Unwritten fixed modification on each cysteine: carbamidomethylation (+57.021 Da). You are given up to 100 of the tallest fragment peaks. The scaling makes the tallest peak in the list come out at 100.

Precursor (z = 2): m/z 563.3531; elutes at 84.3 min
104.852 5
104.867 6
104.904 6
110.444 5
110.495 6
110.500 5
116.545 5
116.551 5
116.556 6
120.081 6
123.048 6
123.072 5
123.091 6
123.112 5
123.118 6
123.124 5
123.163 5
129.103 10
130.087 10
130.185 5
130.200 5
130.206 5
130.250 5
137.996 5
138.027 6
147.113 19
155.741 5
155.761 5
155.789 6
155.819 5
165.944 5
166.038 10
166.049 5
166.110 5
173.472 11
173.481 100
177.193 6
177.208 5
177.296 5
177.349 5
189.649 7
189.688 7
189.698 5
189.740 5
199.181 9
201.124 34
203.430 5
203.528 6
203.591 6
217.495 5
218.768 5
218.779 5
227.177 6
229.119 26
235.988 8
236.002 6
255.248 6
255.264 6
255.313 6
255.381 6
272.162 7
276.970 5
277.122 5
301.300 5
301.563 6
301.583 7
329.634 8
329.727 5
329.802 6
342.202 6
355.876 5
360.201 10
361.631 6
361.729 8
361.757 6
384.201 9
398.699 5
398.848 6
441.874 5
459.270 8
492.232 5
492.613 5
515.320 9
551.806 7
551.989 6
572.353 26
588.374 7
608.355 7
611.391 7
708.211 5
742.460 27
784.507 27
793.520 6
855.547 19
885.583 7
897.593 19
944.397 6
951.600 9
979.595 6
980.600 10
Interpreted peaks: 129.103 y1-H2O, 130.087 y1-NH3, 147.113 y1, 201.124 a2, 229.119 b2, 342.202 b3, 515.320 y5, 611.391 b5, 784.507 y7, 897.593 y8, 951.600 a9, 979.595 b9
Putative peptide: DLLLRPLSAK [0.90]
Modifications: none
Formula: C51H92N14O14
Calculated mass: 1124.6917 Da
Mass error: -0.1 ppm
Explained intensity: 21%
Protein: Thil AANH domain-containing protein (DVU_1091, Q72D39)
Position in protein: 139-148
Organism: Nitratidesulfovibrio vulgaris
Measured neutral mass: 1124.692 Da
Residues the ladder does not order: D1-L2, L4-R5, P6-A9

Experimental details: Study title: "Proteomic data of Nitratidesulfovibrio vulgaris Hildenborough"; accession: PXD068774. The biological source of the sample is Nitratidesulfovibrio vulgaris str. Hildenborough. The study examines how the sulfonamide antibiotic sulfamethoxazole (SMX) affects the physiology and proteome of the sulfate-reducing bacterium Nitratidesulfovibrio vulgaris Hildenborough, which transforms SMX anaerobically. Triplicate cultures grown on hydrogen plus acetate with sulfate, with or without 100 µM SMX, and SMX cultures grown with lactate and sulfate were harvested in stationary phase for label-free shotgun proteomics. Experimental condition: strain: Hildenborough DSM 644; material: whole cell pellet; treatment: no sulfamethoxazole; dose: 0 µM; medium: hydrogen, acetate, sulfate; time: day 31, late stationary phase; extract: tryptic digest of crude extract. The digesting enzyme was trypsin. Tandem mass spectra were obtained on Orbitrap Fusion by means of HCD fragmentation.